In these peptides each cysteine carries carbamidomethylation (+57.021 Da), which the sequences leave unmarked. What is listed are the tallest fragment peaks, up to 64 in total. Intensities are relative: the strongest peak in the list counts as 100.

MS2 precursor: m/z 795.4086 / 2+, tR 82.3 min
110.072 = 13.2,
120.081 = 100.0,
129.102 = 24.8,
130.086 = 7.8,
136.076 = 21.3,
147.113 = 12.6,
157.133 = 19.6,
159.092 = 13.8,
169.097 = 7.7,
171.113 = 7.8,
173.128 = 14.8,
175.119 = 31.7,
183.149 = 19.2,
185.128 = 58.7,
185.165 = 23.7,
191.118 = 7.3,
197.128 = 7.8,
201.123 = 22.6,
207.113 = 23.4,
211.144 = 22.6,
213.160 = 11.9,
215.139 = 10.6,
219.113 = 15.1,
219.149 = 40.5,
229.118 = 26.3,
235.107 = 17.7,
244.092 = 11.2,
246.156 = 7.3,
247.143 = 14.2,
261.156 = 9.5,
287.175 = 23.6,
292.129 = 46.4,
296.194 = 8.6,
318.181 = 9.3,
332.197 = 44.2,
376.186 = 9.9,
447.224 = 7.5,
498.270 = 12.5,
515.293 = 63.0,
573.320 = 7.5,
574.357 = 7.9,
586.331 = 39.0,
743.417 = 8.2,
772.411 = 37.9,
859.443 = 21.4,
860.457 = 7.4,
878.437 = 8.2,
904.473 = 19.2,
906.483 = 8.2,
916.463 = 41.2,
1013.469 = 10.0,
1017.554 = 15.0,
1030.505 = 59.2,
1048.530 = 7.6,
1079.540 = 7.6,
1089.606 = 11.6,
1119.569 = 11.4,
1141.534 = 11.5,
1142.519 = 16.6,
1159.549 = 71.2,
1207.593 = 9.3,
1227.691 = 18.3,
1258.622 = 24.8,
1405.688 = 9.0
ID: IAFVENGSWAPTAAR
ID confidence: secure
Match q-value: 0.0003; Observed mass: 1588.803 Da
Peak annotations: 120.081 -> Imm-F, 157.133 -> a2+, 159.092 -> Imm-W, 169.097 -> int(AP), 175.119 -> y1+, 185.128 -> b2+, 191.118 -> int(AF-CO), 201.123 -> int(VE-CO), 219.113 -> int(AF), 219.149 -> int(FV-CO), 229.118 -> int(VE), 244.092 -> int(EN), 246.156 -> y2+, 247.143 -> int(FV), 318.181 -> int(AFV), 332.197 -> b3+, 376.186 -> int(FVE), 447.224 -> int(AFVE), 498.270 -> y5-NH3+, 515.293 -> y5+, 586.331 -> y6+, 772.411 -> y7+, 859.443 -> y8+, 916.463 -> y9+, 1030.505 -> y10+, 1141.534 -> y11-H2O+, 1142.519 -> y11-NH3+, 1159.549 -> y11+, 1258.622 -> y12+, 1405.688 -> y13+

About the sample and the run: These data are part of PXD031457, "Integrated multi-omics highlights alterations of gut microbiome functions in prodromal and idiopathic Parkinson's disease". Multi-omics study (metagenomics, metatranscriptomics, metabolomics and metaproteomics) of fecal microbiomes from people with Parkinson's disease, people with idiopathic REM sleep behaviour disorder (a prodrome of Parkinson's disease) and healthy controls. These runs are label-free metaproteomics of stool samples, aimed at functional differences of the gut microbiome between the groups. Conditions of this sample: organism: human gut metagenome; material: feces. Proteolytic enzyme: trypsin. These spectra were measured on Q Exactive HF.